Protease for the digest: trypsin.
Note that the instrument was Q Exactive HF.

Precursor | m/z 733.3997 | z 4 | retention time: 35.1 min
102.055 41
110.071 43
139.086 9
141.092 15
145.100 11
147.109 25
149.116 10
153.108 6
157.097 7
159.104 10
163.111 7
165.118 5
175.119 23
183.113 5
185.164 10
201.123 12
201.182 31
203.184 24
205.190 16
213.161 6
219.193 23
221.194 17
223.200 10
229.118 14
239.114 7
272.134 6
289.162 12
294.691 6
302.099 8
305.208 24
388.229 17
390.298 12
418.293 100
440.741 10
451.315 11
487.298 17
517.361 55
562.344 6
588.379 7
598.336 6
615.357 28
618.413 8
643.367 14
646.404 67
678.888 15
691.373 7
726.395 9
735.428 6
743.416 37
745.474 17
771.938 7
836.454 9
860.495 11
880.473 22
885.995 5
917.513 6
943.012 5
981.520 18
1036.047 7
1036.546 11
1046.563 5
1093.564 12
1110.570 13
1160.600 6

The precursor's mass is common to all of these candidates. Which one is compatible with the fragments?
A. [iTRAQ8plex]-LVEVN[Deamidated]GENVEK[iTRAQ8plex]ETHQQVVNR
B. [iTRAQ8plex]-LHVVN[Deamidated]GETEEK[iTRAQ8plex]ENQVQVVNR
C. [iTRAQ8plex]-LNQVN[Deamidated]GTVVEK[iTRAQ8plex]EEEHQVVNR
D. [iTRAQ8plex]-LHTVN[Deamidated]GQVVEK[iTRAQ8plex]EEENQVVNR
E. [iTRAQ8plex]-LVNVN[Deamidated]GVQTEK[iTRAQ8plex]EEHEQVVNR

The peptide is [iTRAQ8plex]-LVEVN[Deamidated]GENVEK[iTRAQ8plex]ETHQQVVNR (A). Matched fragment ions of the b and y series: 24 for A, 6 for B, 6 for C, 6 for D and 7 for E.

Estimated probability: 99%
Peak annotations: y1+ (175.119); y2+ (289.162); y3+ (388.229); y4+ (487.298); y5+ (615.357); y6+ (743.416); y7+ (880.473); y7++ (440.741); y8+ (981.520); y9+ (1110.570); y10++ (771.938); y11++ (836.454); y12++ (885.995); y13++ (943.012); y15++ (1036.047); y16++ (1093.564); b1+ (418.293); b2+ (517.361); b3+ (646.404); b4+ (745.474); b5+ (860.495); b6+ (917.513); b7+ (1046.563); b8+ (1160.600); y2-NH3+ (272.134); y5-NH3+ (598.336); y6-NH3+ (726.395); a1+ (390.298); a3+ (618.413); int. VE-CO (201.123); int. VE (229.118); int. TH (239.114); int. N[Deamidated]GE (302.099); imm. E (102.055); imm. H (110.071); y15++ iso1 (1036.546)